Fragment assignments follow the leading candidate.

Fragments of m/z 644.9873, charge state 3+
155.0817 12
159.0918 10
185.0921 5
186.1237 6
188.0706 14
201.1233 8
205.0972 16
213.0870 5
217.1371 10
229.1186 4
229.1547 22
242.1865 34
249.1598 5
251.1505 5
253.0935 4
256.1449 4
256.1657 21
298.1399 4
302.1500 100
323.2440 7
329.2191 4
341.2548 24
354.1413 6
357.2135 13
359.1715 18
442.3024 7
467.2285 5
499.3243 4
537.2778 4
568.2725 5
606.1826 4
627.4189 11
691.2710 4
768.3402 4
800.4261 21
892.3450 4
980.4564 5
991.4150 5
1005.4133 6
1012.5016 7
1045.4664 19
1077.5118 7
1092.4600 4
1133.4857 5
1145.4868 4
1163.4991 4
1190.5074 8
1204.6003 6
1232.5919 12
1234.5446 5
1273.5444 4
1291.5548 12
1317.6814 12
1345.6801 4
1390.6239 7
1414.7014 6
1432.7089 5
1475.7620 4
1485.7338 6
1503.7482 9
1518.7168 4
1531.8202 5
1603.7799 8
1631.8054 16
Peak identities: 302.1500 (y2) | 242.1865 (b2) | 341.2548 (b3) | 359.1715 (y3) | 1631.8054 (b16) | 205.0972 (y1) | 1317.6814 (a12) | 1232.5919 (b11) | 155.0817 (GP internal) | 627.4189 (b6) | 159.0918 (Imm-W) | 1503.7482 (b14) | 201.1233 (VT internal) | 442.3024 (b4) | 323.2440 (b3-H2O) | 1204.6003 (a11) | 354.1413 (TDH internal) | 1485.7338 (b14-H2O) | 186.1237 (GK internal) | 1414.7014 (b13-H2O) | 467.2285 (TDHI internal) | 1432.7089 (b13) | 251.1505 (HI internal) | 499.3243 (b5) | 1345.6801 (b12) | 253.0935 (DH internal) | 329.2191 (KVT internal) | 1475.7620 (a14)
Potential peptides: {"IKVTGKC[Trioxidation]TTDHISAAGPW": 0.85}
PTMs: trioxidation on C7
Elemental formula: C83H133N23O28S
Theoretical neutral mass: 1931.9411 Da
Precursor mass error: -0.5 ppm
Intensity explained: 57%
Bond coverage: 12 of 17
Species: Caenorhabditis elegans
Measured neutral mass: 1931.940 Da
Order taken from the database: I1-K2, C7-H11

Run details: Origin (species): Caenorhabditis elegans. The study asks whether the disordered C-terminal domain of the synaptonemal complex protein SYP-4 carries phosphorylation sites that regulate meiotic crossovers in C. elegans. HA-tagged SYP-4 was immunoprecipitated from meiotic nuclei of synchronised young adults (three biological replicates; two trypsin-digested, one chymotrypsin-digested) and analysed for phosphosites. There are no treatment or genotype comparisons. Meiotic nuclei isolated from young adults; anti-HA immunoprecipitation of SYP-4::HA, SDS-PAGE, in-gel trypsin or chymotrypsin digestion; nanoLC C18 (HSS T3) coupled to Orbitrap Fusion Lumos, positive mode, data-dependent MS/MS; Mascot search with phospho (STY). Recorded for this sample: strain: syp-4::ha(ie29); gfp::cosa-1(meIs8); genotype: HA-tagged SYP-4, GFP-tagged COSA-1; material: meiotic nuclei from germline; time: young adult (48 hours after L1); medium: peptone-enriched nematode growth medium with E. coli OP50; treatment: bait: anti-HA antibody (SYP-4::HA); extract: anti-HA immunoprecipitation, in-gel digestion. Enzyme: chymotrypsin.